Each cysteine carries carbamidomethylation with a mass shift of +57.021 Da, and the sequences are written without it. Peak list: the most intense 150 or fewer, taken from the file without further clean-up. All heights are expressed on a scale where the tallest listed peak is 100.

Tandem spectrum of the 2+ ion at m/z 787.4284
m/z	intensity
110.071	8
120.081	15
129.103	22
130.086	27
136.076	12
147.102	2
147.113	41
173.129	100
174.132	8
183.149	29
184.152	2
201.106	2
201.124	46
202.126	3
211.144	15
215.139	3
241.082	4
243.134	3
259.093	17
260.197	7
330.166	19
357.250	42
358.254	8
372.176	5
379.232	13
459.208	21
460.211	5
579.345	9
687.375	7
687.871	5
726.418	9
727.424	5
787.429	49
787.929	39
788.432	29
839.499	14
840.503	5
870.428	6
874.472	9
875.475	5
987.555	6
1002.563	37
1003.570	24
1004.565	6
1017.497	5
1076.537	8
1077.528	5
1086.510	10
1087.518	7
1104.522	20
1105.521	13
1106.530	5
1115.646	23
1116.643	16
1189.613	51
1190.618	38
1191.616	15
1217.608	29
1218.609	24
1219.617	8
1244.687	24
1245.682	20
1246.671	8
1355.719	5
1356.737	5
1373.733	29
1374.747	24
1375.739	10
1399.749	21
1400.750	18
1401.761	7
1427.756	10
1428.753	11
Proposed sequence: no confident match
Neutral mass: 1572.842 Da

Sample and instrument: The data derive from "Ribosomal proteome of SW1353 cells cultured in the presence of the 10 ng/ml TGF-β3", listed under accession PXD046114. Sample from Homo sapiens. Recorded for this sample: strain: SW1353; material: isolated ribosomes (cytoplasmic fraction); treatment: control (medium refresh); time: 3 days; medium: DMEM high glucose with 10% fetal calf serum; extract: sucrose cushion ribosome pellet. Protease: trypsin. Mass spectrometer used: Q Exactive HF.